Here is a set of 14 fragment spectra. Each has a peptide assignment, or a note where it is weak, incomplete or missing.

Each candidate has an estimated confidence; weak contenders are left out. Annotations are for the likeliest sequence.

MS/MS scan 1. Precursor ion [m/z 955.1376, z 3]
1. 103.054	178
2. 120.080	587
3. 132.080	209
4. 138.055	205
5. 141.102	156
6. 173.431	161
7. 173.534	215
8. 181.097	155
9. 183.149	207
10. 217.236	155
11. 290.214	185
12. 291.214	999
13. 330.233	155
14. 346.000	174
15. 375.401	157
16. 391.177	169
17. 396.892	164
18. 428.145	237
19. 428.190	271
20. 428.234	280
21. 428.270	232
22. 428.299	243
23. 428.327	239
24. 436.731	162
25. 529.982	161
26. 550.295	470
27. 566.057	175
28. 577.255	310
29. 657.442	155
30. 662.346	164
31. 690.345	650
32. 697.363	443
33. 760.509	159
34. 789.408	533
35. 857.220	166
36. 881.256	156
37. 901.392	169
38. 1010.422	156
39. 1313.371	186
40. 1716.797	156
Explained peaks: 120.080: imm(F) | 291.214: y1 | 391.177: b2 | 550.295: y4 | 577.255: b3 | 662.346: a4 | 690.345: b4 | 697.363: y5 | 789.408: b5
Possible sequences:
  [iTRAQ4plex]-MDWLVPATC[Carbamidomethyl]EPIQSVFFFSGDK[iTRAQ4plex] via the M+1 peak: likely
  [iTRAQ4plex]-MDWLVPATC[Carbamidomethyl]EPIQ[Deamidated]SVFFFSGDK[iTRAQ4plex]: unlikely
Either deamidation, or the instrument picked a heavier isotope.

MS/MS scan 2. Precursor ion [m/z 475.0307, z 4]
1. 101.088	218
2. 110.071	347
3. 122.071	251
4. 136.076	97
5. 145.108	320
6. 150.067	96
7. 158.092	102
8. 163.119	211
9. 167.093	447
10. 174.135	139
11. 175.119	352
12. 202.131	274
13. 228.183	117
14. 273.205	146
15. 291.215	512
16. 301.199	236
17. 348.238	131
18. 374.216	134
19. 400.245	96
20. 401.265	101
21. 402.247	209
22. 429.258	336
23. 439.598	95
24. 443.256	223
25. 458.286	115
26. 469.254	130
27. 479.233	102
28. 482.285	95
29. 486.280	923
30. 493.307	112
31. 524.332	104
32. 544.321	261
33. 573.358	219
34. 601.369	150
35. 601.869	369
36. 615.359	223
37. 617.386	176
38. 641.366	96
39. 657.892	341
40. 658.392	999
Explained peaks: 145.108: tag ion | 158.092: y1-17 | 174.135: a1 | 175.119: y1 | 202.131: b1 | 273.205: a2 | 301.199: b2 | 401.265: a3 | 429.258: b3 | 458.286: a4 | 469.254: b4-17 | 486.280: b4 | 524.332: y7^2 | 544.321: internal TGK[iTRAQ4plex]P[Oxidation] | 601.369: y9^2 | 617.386: y4 | 657.892: y10^2
Possible sequences:
  [iTRAQ4plex]-GVQGPP[Oxidation]GPTGK[iTRAQ4plex]P[Oxidation]GK[iTRAQ4plex]R: likely

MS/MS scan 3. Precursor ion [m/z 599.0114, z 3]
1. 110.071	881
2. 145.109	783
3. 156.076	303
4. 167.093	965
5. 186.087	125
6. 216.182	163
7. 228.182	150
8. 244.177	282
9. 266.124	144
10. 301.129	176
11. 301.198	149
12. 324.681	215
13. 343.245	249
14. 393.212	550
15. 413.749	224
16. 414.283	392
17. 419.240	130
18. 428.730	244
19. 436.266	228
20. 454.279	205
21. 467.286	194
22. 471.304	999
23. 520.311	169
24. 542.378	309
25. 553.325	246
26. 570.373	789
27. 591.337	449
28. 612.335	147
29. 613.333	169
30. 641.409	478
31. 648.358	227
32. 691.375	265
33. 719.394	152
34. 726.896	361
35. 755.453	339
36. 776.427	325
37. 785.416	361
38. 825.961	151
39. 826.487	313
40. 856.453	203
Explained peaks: 110.071: imm(H) | 145.109: tag ion | 156.076: y1 | 186.087: internal AN | 216.182: a1 | 244.177: b1 | 266.124: internal AH[Carbamidomethyl] | 301.129: y2-18 | 343.245: b2 | 393.212: y4^2 | 414.283: b3 | 428.730: y5^2 | 436.266: internal K[iTRAQ4plex]Y | 467.286: internal H[Carbamidomethyl]K[iTRAQ4plex] | 471.304: b4 | 542.378: a5 | 570.373: b5 | 591.337: y3 | 613.333: y9^2 | 641.409: b6 | 691.375: y11^2 | 726.896: y12^2 | 755.453: b7 | 776.427: y13^2 | 785.416: y4 | 826.487: b8 | 856.453: y5
Possible sequences:
  [iTRAQ4plex]-VVAGVANALAH[Carbamidomethyl]K[iTRAQ4plex]YH: likely

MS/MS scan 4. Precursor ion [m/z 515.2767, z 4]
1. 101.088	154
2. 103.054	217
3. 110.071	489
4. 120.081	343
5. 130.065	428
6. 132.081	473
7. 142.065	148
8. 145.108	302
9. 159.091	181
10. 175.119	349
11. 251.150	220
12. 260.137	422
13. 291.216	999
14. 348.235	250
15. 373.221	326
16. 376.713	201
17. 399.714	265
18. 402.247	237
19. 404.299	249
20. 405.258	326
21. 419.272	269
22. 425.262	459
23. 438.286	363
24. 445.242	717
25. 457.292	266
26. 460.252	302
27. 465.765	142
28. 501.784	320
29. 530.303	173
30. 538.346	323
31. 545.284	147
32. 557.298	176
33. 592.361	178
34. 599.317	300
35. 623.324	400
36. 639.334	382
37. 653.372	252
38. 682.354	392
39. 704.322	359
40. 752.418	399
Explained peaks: 110.071: imm(H) | 145.108: tag ion | 251.150: internal LH | 260.137: b1 | 291.216: y1 | 373.221: b2 | 376.713: y5^2 | 405.258: y2 | 445.242: y6^2 | 501.784: y7^2 | 557.298: y8-18^2 | 599.317: b4 | 623.324: y9^2 | 639.334: y4 | 682.354: b5-18 | 752.418: y5
Possible sequences:
  [iTRAQ4plex]-DLPETLNELHLD[Dehydrated]HNK[iTRAQ4plex]: probable

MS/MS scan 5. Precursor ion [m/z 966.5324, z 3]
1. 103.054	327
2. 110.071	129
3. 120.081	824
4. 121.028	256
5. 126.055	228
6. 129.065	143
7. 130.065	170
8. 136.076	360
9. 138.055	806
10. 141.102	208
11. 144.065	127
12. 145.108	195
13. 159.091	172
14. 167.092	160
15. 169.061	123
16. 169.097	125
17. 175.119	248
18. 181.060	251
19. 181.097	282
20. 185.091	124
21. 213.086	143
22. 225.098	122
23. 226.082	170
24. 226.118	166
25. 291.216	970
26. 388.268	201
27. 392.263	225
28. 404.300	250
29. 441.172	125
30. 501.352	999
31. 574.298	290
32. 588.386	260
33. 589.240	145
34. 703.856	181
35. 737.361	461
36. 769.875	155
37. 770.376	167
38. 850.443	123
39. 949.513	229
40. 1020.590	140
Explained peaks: 120.081: imm(F) | 136.076: imm(Y) | 145.108: tag ion | 185.091: internal SP | 291.216: y1 | 404.300: y2 | 501.352: y3 | 574.298: b4 | 588.386: y4 | 737.361: b5 | 850.443: b6 | 949.513: b7 | 1020.590: y8
Possible sequences:
  [iTRAQ4plex]-ESVNYLVSQQNMLLIPTSFSPLK[iTRAQ4plex] via the M+1 peak: probable

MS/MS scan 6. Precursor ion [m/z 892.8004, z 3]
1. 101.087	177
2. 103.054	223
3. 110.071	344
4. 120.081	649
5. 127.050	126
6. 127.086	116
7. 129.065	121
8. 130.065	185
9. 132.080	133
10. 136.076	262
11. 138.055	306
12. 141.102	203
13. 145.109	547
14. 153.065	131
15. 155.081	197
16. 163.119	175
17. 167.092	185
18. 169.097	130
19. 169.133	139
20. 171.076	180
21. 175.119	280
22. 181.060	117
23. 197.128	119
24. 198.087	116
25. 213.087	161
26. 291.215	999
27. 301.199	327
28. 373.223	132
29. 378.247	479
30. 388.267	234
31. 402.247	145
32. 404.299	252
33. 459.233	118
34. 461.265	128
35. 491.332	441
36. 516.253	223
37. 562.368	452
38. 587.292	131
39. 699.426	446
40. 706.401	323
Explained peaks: 110.071: imm(H) | 120.081: imm(F) | 145.109: tag ion | 291.215: y1 | 378.247: y2 | 491.332: y3 | 516.253: b3 | 562.368: y4 | 587.292: b4 | 699.426: y5
Possible sequences:
  [iTRAQ4plex]-QQN[Deamidated]AQGGFSSTQDTVVALHALSK[iTRAQ4plex]: likely
  [iTRAQ4plex]-QQ[Deamidated]NAQGGFSSTQDTVVALHALSK[iTRAQ4plex]: unlikely
  [iTRAQ4plex]-Q[Deamidated]QNAQGGFSSTQDTVVALHALSK[iTRAQ4plex]: unlikely
Positional isomers that this scan does not fully resolve.

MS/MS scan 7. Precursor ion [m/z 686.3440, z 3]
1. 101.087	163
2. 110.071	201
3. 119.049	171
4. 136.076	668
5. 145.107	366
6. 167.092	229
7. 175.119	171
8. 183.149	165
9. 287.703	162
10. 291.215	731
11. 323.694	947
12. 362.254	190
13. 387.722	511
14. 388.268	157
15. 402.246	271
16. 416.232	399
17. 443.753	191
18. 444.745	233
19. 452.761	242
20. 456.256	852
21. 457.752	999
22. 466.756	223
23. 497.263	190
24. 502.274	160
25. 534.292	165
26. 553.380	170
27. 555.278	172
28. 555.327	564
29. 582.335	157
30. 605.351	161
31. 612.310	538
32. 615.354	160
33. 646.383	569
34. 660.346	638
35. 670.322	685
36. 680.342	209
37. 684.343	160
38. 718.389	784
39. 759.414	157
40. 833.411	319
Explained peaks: 136.076: imm(Y) | 175.119: y1 | 323.694: b3^2 | 387.722: b4^2 | 416.232: b5^2 | 456.256: y4 | 457.752: b6-18^2 | 466.756: b6^2 | 555.327: y5 | 646.383: b3 | 670.322: b9^2 | 680.342: precursor-18^3 | 718.389: y6 | 833.411: y7
Possible sequences:
  [iTRAQ4plex]-NK[iTRAQ4plex]DQGTYEDYVE[Dehydrated]GLR: probable

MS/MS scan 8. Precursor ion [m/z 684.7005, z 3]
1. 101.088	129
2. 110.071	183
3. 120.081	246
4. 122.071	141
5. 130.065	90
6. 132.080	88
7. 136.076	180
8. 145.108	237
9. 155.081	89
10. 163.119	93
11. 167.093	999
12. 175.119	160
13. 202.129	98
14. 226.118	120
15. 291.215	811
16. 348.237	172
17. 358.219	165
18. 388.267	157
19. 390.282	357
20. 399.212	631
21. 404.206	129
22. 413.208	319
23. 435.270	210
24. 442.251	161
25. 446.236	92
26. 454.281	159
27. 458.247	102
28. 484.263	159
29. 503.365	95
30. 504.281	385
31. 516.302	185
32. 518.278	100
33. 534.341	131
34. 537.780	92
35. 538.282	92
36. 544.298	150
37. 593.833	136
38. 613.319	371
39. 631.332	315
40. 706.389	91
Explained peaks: 110.071: imm(H) | 145.108: tag ion | 202.129: b1 | 291.215: y1 | 358.219: b3 | 390.282: y2 | 404.206: b6-18^2 | 413.208: b6^2 | 503.365: y3 | 516.302: a4 | 518.278: b8^2 | 544.298: b4 | 613.319: b5-18 | 631.332: b5
Possible sequences:
  [iTRAQ4plex]-GVGWSH[Carbamidomethyl]PLPQC[Carbamidomethyl]EIVK[iTRAQ4plex]: probable

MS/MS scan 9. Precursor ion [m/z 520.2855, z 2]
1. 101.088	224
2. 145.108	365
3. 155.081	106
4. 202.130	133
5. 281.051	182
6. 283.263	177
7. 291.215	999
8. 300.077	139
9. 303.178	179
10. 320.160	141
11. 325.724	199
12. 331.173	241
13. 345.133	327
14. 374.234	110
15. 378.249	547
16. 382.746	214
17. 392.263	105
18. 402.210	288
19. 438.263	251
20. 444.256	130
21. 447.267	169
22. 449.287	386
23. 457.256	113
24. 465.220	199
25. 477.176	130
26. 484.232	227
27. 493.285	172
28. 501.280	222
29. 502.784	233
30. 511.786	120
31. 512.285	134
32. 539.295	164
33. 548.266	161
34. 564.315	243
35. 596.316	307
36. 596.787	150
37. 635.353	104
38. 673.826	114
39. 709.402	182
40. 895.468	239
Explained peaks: 202.130: b1 | 303.178: a2 | 331.173: b2 | 444.256: b3 | 501.280: b4 | 539.295: y5 | 596.316: y6 | 709.402: y7
Possible sequences:
  [iTRAQ4plex]-GEIGPP[Oxidation]GPR: possible

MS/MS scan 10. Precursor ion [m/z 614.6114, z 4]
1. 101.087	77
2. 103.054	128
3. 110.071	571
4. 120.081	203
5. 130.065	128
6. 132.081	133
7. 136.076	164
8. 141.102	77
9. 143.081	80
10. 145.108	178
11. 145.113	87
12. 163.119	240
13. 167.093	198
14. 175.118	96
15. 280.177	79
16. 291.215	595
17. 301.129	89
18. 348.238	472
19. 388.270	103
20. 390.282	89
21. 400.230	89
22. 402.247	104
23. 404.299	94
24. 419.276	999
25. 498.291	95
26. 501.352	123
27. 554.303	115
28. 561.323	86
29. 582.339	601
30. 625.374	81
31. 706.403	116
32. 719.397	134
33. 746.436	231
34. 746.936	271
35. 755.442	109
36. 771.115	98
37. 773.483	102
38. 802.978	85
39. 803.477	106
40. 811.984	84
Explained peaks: 110.071: imm(H) | 120.081: imm(F) | 136.076: imm(Y) | 291.215: y1 | 301.129: internal HY | 348.238: y2 | 402.247: y3-17 | 419.276: y3 | 561.323: y12^3 | 582.339: y4 | 719.397: y5 | 746.436: b9-18^2 | 746.936: b9-17^2 | 755.442: b9^2 | 773.483: b4 | 802.978: b10-18^2 | 803.477: b10-17^2 | 811.984: b10^2
Possible sequences:
  [iTRAQ4plex]-QLK[iTRAQ4plex]DK[iTRAQ4plex]TEFSIIHYAGK[iTRAQ4plex] via the M+1 peak: confident

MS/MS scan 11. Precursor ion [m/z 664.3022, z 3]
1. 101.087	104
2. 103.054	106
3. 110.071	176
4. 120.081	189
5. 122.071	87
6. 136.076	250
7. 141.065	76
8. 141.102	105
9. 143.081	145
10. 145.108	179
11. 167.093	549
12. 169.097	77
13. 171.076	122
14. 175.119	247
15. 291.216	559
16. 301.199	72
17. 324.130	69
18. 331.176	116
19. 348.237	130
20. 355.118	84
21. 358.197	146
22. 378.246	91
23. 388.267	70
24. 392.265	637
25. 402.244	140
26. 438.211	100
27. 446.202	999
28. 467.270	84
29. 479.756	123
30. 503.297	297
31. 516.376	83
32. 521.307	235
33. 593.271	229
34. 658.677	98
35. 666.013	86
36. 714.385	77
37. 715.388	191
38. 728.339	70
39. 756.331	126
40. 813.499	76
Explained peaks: 110.071: imm(H) | 120.081: imm(F) | 136.076: imm(Y) | 291.216: y1 | 324.130: internal H[Carbamidomethyl]E | 331.176: b2 | 355.118: internal C[Carbamidomethyl]H[Carbamidomethyl] | 358.197: y4^2 | 392.265: y2 | 438.211: y5^2 | 446.202: b3 | 503.297: y3-18 | 521.307: y3 | 593.271: b4 | 715.388: y4 | 728.339: a5 | 756.331: b5
Possible sequences:
  [iTRAQ4plex]-GEDFYC[Carbamidomethyl]VTC[Carbamidomethyl]H[Carbamidomethyl]ETK[iTRAQ4plex]: likely

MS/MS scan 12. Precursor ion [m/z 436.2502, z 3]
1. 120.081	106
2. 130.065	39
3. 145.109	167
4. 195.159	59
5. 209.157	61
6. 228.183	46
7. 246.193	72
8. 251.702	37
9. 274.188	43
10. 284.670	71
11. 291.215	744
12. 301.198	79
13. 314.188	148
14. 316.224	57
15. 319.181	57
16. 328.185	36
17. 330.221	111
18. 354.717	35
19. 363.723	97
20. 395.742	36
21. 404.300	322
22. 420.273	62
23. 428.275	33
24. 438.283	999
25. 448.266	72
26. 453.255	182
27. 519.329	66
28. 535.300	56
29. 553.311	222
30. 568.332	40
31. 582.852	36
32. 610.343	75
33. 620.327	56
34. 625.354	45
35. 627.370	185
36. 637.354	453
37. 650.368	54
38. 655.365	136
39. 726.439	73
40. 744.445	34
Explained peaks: 120.081: imm(F) | 145.109: tag ion | 274.188: y1-17 | 284.670: b4^2 | 291.215: y1 | 319.181: b5-18^2 | 328.185: b5^2 | 420.273: y2-18 | 438.283: y2 | 535.300: y3-18 | 553.311: y3 | 568.332: b4 | 627.370: a5 | 637.354: b5-18 | 655.365: b5
Possible sequences:
  [iTRAQ4plex]-RLD[Dehydrated]GSVDFK[iTRAQ4plex]: probable

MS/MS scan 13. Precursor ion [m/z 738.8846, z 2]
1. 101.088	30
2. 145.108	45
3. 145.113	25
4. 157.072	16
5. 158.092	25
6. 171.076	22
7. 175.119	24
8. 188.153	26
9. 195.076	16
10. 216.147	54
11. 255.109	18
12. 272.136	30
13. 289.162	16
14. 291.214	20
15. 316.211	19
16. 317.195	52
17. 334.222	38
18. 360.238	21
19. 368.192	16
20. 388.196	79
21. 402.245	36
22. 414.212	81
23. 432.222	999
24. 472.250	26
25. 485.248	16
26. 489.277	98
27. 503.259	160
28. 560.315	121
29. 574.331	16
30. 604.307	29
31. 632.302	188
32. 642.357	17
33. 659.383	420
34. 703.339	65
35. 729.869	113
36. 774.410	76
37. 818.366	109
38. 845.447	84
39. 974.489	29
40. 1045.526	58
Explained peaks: 145.108: tag ion | 158.092: y1-17 | 175.119: y1 | 272.136: y2-17 | 289.162: y2 | 402.245: y3 | 472.250: y4-17 | 489.277: y4 | 560.315: y5 | 642.357: y6-17 | 659.383: y6 | 774.410: y7 | 845.447: y8 | 974.489: y9 | 1045.526: y10
Possible sequences:
  [iTRAQ4plex]-ERAEADVASLNR via the M+2 peak: probable

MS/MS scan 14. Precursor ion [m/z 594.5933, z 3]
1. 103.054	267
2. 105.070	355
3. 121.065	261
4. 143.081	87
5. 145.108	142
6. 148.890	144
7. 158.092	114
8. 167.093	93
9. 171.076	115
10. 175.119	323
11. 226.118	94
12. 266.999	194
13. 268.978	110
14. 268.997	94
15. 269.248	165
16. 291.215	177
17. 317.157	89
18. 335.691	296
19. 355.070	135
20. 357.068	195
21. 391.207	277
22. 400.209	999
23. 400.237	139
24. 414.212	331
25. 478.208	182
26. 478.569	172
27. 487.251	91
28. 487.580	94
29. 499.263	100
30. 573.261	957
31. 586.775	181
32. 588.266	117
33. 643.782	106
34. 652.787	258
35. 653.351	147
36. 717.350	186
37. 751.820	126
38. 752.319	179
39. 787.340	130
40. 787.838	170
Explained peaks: 145.108: tag ion | 158.092: y1-17 | 175.119: y1 | 335.691: y6^2 | 391.207: y7-18^2 | 400.209: y7^2 | 414.212: b3-64 | 478.208: b3 | 573.261: precursor-64^3 | 588.266: y10^2 | 643.782: y11-18^2 | 652.787: y11^2 | 653.351: y6-17
Possible sequences:
  [iTRAQ4plex]-AM[Oxidation]DEC[Carbamidomethyl]TDEGGRPQR: probable

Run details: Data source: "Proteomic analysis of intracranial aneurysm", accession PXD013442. The sample is from Homo sapiens. Sample conditions: material: brain vessel tissue; groups in itraq mix: control and three intracranial aneurysm subgroups (pooled). The proteins had been digested by trypsin. Mass spectrometer LTQ Orbitrap, fragmentation HCD.